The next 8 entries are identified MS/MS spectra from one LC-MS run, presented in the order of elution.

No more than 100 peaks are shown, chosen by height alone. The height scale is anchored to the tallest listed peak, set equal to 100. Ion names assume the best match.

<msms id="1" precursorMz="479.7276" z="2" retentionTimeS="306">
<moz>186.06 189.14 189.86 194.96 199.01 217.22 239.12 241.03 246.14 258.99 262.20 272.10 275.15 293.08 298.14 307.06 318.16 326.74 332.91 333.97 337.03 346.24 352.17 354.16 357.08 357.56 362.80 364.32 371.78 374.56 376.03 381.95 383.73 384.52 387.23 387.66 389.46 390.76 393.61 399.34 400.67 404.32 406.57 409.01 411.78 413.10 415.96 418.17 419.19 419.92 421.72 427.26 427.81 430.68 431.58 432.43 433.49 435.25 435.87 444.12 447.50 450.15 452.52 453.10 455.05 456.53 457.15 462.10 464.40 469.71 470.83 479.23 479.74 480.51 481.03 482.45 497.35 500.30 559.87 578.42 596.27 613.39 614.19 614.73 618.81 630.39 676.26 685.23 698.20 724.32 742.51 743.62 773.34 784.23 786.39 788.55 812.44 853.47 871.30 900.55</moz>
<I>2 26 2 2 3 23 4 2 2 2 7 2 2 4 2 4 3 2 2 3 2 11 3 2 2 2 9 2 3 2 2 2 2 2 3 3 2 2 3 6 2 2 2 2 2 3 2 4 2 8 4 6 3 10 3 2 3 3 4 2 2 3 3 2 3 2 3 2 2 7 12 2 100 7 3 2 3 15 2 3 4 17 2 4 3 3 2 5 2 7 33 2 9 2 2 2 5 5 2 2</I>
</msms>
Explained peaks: y2 +DK 262.20; y3 +H 399.34; y4 +T 500.30; y5 +I 613.39; y6 +E 742.51; y6^2 371.78; b2 +SE 217.22; b3 +E 346.24; b7 812.44; y7-H2O 853.47; a2 189.14; a3 318.16; parent-H2O^2 470.83; y5 isotope 614.19; y6 isotope 743.62
Best candidate: SEEITHDK, 99%
Theoretical neutral mass: 957.4403 Da
Error: +0.3 ppm
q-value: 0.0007

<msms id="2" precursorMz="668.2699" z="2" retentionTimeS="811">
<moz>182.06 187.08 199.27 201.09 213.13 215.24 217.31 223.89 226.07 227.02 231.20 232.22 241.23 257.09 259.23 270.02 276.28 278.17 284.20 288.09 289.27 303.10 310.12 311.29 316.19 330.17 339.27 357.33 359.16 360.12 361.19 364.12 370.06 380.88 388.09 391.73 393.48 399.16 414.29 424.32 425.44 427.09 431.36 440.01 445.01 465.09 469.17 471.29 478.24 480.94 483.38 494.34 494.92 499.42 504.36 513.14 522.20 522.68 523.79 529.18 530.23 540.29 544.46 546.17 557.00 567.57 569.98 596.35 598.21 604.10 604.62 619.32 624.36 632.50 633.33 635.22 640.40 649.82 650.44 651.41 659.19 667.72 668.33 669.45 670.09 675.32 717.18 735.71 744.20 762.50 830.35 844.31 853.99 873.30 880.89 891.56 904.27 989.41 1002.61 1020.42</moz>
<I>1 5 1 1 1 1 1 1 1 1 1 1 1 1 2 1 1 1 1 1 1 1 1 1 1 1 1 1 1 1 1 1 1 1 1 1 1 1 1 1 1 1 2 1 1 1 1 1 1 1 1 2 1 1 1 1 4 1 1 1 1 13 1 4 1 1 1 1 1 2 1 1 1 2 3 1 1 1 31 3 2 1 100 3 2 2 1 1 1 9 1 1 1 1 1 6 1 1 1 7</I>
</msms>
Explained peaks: y2 +GR 232.22; y3 +A 303.10; y4 +Q 431.36; y6 +ED 675.32; y7 +S 762.50; y8 +E 891.56; y9 +E 1020.42; b2 +DA 187.08; b3 +E 316.19; y4-NH3 414.29; b4-H2O 427.09; a6 633.33
Best candidate: DAEEESEDQAGR, 99%
Theoretical neutral mass: 1334.5222 Da
Error: +2.3 ppm
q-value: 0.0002

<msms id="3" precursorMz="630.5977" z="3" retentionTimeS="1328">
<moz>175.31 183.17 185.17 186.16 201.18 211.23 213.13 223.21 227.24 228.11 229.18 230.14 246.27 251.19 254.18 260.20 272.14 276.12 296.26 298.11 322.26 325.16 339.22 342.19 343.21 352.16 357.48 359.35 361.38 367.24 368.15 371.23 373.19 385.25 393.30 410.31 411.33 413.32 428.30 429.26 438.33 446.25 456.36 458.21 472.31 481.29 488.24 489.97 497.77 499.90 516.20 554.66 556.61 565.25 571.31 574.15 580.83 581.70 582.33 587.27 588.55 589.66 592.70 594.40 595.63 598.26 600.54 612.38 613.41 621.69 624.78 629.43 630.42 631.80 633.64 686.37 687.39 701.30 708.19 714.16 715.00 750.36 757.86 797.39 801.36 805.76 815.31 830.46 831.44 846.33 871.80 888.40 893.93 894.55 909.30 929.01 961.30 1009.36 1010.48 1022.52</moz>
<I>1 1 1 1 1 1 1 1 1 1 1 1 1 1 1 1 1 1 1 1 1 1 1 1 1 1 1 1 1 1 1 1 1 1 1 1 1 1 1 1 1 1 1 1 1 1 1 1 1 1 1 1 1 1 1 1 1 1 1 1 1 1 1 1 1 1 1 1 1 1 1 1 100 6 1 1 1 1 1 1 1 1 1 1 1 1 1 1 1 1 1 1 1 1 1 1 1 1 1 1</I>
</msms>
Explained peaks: y2 +EK 276.12; y3 +P 373.19; y4 +D 488.24; y6 +PE 714.16; y7 +S 801.36; b4 458.21; b5 +I 571.31; b6 +D 686.37; b7 +C(cam) 846.33; b8 +D 961.30; b8^2 481.29; b3-H2O 325.16; b8-H2O^2 472.31; parent-H2O^3 624.78; b6 isotope 687.39; y6 isotope 715.00
Best candidate: RGEDIDC(cam)DQSPEDPEK, 99%
Theoretical neutral mass: 1888.7745 Da
Error: -1.7 ppm
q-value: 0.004

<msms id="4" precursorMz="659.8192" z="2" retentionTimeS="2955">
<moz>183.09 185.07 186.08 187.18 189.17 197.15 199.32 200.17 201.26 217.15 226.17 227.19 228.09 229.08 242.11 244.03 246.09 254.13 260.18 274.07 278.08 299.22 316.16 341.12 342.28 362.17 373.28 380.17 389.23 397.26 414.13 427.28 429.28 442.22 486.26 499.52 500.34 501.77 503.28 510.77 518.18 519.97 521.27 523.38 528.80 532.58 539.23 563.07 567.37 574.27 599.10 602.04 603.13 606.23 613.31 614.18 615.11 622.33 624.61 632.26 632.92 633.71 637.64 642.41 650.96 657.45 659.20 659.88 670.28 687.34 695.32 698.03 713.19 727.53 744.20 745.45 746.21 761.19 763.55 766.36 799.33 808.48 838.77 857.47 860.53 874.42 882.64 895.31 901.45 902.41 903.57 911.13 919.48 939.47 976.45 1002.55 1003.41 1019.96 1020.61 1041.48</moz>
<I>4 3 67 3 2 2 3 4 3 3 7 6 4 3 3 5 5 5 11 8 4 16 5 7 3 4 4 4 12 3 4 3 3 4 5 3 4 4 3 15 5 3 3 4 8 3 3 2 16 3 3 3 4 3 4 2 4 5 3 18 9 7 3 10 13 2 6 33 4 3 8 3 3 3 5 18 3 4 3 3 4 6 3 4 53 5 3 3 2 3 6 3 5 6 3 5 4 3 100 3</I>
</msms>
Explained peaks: y2 +LK 260.18; y3 +E 389.23; y5 +NE 632.26; y6 +L 745.45; y7 +D 860.53; y8 +C(cam) 1020.61; y8^2 510.77; y9^2 +L 567.37; b2 +GQ 186.08; b3 +L 299.22; b5 +C(cam)D 574.27; b6 +L 687.34; b4-NH3 442.22; b6-NH3 670.28; b9-H2O 1041.48; parent-H2O^2 650.96
Best candidate: GQLC(cam)DLNEELK, 99%
Theoretical neutral mass: 1317.6235 Da
Error: +0.3 ppm
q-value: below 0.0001

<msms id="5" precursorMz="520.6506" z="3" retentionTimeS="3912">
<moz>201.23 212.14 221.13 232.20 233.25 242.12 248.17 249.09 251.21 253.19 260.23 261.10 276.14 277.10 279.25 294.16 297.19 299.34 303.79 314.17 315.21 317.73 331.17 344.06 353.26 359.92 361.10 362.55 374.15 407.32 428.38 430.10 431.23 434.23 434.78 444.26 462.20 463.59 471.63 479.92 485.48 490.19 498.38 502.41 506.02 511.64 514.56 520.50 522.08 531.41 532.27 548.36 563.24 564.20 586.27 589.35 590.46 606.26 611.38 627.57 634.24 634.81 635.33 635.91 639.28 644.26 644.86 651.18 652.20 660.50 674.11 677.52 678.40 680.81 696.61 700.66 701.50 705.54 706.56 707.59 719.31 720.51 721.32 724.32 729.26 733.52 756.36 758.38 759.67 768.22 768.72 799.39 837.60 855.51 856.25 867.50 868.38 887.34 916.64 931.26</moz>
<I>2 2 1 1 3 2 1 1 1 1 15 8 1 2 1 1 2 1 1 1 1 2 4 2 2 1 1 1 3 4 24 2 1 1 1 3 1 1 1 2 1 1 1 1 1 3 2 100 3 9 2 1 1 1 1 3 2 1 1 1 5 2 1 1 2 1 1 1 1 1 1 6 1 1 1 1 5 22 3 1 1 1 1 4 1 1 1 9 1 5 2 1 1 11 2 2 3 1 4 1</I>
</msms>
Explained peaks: y2 +GR 232.20; y3 +V 331.17; y4 +L 444.26; y5 +S 531.41; y7 +GL 701.50; y8 +G 758.38; y9 +P 855.51; y9^2 428.38; b6^2 317.73; b7 +A 705.54; b7^2 353.26; b10 +PGG 916.64; a7 677.52; y5 isotope 532.27; b7 isotope 706.56
Best candidate: RPPLGLAPGGLSLVGR, 99%
Theoretical neutral mass: 1558.9307 Da
Error: -0.5 ppm
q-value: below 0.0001

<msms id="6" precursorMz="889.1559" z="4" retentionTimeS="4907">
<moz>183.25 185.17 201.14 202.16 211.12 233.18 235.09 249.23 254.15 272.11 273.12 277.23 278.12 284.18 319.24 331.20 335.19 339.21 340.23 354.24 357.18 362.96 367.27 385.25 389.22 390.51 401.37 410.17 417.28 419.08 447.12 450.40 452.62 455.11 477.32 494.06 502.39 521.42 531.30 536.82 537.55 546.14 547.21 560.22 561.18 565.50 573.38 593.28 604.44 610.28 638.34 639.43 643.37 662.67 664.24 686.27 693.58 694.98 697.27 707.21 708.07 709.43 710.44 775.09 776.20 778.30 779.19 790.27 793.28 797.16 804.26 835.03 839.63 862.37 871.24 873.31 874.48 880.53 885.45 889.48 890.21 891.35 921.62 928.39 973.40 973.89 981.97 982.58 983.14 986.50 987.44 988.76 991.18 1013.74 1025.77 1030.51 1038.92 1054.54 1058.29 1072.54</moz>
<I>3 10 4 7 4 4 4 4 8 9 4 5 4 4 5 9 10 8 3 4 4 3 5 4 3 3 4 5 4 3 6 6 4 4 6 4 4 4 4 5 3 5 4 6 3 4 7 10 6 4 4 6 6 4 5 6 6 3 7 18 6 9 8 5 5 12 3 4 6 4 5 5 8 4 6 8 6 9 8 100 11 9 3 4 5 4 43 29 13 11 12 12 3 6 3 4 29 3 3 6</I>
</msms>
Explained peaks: y2 +C(cam)R 335.19; y4 +C(cam)D 610.28; y5 +P 707.21; y6 +A 778.30; y7 +I 891.35; y8 +Y 1054.54; y17^2 981.97; y18^2 +I 1038.92; b2 +NS 202.16; b3 +E 331.20; b5 +YV 593.28; b6 +A 664.24; b7 +E 793.28; y5 isotope 708.07; y6 isotope 779.19
Best candidate: NSEYVAEPIQAYIIPSGDAHQSEYIAPC(cam)DC(cam)R, 99%
Theoretical neutral mass: 3552.5926 Da
Error: +0.5 ppm
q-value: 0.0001

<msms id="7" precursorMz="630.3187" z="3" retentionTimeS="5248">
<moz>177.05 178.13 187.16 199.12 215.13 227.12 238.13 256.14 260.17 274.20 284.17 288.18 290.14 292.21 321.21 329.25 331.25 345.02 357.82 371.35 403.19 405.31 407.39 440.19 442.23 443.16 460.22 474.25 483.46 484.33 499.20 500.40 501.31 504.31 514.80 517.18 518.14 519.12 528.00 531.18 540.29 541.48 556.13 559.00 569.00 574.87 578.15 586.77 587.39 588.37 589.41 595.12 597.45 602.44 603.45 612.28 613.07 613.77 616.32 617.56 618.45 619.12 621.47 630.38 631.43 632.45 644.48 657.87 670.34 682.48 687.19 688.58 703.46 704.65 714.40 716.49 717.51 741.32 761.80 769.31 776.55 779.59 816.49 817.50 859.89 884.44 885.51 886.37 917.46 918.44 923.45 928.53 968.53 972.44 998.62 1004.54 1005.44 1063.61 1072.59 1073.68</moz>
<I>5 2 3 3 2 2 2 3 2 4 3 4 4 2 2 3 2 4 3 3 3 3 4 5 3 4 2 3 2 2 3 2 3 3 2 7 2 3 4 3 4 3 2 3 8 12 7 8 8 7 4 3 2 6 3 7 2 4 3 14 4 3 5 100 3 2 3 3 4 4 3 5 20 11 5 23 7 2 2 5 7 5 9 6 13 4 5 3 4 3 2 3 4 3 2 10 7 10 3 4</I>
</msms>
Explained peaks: y5 616.32; y6 +C(cam) 776.55; y7 +F 923.45; y10^2 +PGA 574.87; b3 +WSA 345.02; b4 +D 460.22; b6 +PL 670.34; b7 +A 741.32
Best candidate: WSADPLAPGAFC(cam)TQIVR, 90%
Theoretical neutral mass: 1887.9302 Da
Error: +2.2 ppm
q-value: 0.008

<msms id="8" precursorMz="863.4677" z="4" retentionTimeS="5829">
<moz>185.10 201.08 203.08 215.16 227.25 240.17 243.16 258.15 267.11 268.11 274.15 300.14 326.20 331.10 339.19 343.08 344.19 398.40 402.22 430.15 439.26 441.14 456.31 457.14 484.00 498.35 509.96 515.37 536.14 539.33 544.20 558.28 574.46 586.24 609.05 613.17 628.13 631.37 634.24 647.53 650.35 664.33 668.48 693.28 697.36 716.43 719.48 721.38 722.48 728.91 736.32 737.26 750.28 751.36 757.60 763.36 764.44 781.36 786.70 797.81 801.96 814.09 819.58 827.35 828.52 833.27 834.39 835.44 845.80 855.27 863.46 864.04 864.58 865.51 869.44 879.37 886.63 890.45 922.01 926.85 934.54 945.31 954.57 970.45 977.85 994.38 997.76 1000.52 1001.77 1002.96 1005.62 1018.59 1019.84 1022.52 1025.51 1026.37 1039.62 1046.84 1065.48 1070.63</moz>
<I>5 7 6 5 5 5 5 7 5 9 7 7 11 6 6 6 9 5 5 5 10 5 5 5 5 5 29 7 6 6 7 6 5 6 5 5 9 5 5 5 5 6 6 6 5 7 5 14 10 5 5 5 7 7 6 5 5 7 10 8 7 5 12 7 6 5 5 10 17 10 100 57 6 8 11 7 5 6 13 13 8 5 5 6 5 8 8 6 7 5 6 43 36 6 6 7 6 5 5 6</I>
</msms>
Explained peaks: y4 430.15; y6 +SF 664.33; y7 +G 721.38; y10 +PSL 1018.59; y10^2 509.96; b2 +AM 203.08; b3 +Q 331.10; b4 +A 402.22; b5 +L 515.37; b8 +LQI 869.44; b2-H2O 185.10
Best candidate: AMQALLQIQQGLQTLQTEAPGLVPSLGSFGTPR, 90%
Theoretical neutral mass: 3449.8341 Da
Error: +2.2 ppm
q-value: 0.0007

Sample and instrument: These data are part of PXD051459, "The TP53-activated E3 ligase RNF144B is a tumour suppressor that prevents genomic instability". Sample from Mus musculus. The study asks which proteins the TP53 target E3 ubiquitin ligase RNF144B controls during suppression of transformation. Oncogene-expressing (E1A and HRas G12V) mouse embryonic fibroblasts carrying a control shRNA against Renilla luciferase or an shRNA against Rnf144b were compared by label-free steady-state proteomics in three biological replicates each. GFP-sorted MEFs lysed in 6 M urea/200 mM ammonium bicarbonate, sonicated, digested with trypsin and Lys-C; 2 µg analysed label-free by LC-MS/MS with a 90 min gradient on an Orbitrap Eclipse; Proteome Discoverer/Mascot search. Experimental condition: material: oncogene-expressing (E1A, HRas G12V) mouse embryonic fibroblasts; genotype: Rnf144b knockdown (shRNA); medium: DMEM with 10% FBS. Digestion protease: trypsin. The measurements used Orbitrap Eclipse as the mass spectrometer and HCD for fragmentation. MS2 resolution: low (0.5 m/z tolerance).